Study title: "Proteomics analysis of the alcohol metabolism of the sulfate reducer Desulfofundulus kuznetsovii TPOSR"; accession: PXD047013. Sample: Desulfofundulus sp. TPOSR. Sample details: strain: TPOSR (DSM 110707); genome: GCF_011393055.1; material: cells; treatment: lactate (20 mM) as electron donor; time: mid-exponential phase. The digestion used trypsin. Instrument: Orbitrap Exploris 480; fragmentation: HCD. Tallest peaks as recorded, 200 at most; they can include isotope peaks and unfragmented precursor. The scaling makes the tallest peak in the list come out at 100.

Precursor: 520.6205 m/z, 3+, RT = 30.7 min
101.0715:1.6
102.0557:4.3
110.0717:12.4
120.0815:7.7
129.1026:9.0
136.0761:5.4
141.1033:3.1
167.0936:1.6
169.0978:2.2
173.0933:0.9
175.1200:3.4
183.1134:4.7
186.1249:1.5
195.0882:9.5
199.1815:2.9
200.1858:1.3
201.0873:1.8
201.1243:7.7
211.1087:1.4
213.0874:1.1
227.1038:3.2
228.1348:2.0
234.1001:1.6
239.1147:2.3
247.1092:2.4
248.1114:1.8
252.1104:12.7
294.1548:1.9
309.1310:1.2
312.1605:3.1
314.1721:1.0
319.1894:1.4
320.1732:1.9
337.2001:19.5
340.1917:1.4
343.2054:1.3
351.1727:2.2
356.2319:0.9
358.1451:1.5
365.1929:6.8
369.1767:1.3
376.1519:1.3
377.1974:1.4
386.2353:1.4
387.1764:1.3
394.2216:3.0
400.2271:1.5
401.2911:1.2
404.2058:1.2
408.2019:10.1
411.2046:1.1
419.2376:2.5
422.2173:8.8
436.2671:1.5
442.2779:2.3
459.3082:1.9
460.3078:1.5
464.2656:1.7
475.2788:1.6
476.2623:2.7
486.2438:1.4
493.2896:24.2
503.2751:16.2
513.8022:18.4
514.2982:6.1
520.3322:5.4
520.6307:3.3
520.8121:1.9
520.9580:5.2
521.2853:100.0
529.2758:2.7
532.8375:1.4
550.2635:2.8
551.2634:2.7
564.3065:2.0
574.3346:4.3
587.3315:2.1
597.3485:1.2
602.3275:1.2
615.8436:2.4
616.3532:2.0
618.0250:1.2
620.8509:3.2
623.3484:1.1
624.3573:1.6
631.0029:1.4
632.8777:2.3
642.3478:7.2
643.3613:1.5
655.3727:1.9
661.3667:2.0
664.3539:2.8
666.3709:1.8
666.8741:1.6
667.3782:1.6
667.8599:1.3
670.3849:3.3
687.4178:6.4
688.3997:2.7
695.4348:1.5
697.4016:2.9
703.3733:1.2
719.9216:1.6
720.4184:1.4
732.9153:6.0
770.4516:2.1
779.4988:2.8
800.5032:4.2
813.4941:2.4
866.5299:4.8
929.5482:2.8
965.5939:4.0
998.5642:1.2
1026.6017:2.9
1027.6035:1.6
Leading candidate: EVTGFPEILDGRVK (prob. 99%)
Modified residues: none
Molecular formula: C70H114N18O22
Monoisotopic mass: 1558.8355 Da
Error: +2.7 ppm
Explained intensity: 18%
Backbone bonds with an ion: 9 of 13
Precursor neutral mass: 1558.840 Da
Residues the ladder does not order: E1-V2, G11-K14
Peak identities:
513.8022	y9²⁺
129.1026	y1-H2O
201.1243	a2
120.0815	immonium F
687.4178	y6
102.0557	a1
574.3346	y5
800.5032	y7
670.3849	y6-NH3
312.1605	b3-H2O
1026.6017	y9
929.5482	y8
615.8436	y11²⁺
442.2779	y4-NH3
587.3315	y10²⁺
459.3082	y4
666.3709	y12²⁺
666.8741	y12²⁺ M+1
1027.6035	y9 M+1
667.3782	y12²⁺ M+2
211.1087	b2-H2O
369.1767	b4-H2O